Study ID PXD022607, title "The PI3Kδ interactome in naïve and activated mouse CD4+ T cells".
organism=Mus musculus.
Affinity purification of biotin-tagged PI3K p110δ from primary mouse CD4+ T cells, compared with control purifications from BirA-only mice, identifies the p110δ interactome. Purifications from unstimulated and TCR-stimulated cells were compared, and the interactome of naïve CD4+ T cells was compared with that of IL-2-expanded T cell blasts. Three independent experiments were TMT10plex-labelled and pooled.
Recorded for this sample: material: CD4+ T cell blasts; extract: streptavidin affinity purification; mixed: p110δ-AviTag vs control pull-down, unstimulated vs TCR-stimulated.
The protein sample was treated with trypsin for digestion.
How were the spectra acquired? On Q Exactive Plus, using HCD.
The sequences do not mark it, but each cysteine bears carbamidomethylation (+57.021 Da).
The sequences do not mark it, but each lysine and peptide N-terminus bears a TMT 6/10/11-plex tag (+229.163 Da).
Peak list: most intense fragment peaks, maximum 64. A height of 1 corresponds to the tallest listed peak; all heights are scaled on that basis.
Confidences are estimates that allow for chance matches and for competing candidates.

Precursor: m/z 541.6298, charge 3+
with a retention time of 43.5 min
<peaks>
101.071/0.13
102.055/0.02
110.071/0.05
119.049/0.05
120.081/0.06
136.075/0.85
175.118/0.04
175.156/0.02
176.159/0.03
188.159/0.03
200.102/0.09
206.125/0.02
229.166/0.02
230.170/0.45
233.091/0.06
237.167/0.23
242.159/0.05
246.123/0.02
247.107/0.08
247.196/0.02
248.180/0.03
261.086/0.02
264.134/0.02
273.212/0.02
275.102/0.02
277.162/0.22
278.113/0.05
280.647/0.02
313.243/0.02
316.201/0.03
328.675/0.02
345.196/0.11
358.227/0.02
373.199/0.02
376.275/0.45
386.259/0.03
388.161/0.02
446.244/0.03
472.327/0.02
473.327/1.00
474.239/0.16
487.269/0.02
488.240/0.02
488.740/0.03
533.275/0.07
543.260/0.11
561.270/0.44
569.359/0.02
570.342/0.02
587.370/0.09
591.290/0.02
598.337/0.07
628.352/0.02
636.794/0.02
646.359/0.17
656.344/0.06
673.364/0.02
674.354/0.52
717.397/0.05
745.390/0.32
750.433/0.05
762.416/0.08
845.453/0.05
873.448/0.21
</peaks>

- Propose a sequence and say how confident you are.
  N(deam)ESLAQYNPK
Match probability: 99%
Other candidates: -

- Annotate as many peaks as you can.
  376.28: y1
473.33: y2
237.17: y2++
587.37: y3
750.43: y4
345.20: b1
474.24: b2
561.27: b3
674.35: b4
745.39: b5
873.45: b6
569.36: y3-H2O
570.34: y3-NH3
543.26: b3-H2O
656.34: b4-H2O
446.24: a2
533.28: a3
646.36: a4
717.40: a5
845.45: a6
200.10: internal-AQ
278.11: internal-YN
101.07: Imm-Q
102.06: Imm-E
136.08: Imm-Y
230.17: tag ion